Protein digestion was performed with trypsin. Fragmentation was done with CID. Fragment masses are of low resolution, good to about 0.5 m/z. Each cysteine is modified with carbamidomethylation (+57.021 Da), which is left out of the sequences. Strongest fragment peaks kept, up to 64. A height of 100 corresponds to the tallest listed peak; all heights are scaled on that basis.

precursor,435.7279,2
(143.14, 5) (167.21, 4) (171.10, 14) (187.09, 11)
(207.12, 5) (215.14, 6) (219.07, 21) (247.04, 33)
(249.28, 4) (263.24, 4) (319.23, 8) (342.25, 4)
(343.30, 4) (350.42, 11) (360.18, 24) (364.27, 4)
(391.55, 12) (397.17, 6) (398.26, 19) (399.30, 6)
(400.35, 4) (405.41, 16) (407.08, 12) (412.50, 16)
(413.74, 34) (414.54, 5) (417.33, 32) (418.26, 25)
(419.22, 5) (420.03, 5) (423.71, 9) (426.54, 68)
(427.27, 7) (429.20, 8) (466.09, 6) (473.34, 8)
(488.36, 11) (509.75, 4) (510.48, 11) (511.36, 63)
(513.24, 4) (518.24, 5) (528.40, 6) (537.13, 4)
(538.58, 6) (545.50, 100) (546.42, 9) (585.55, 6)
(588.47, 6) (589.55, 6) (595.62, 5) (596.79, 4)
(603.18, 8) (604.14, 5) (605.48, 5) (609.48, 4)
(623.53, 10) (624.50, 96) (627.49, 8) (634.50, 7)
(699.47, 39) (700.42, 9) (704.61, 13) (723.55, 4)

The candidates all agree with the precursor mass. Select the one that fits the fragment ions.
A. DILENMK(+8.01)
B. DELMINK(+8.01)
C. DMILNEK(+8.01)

(C)

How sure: probable
Identified fragments: a2 = 219.07, b2 = 247.04, b3-H2O = 342.25, b3 = 360.18, y3 = 398.26, y3 isotope = 399.30, precursor-H2O^2 = 426.54, b4 = 473.34, y4 = 511.36, y5 = 624.50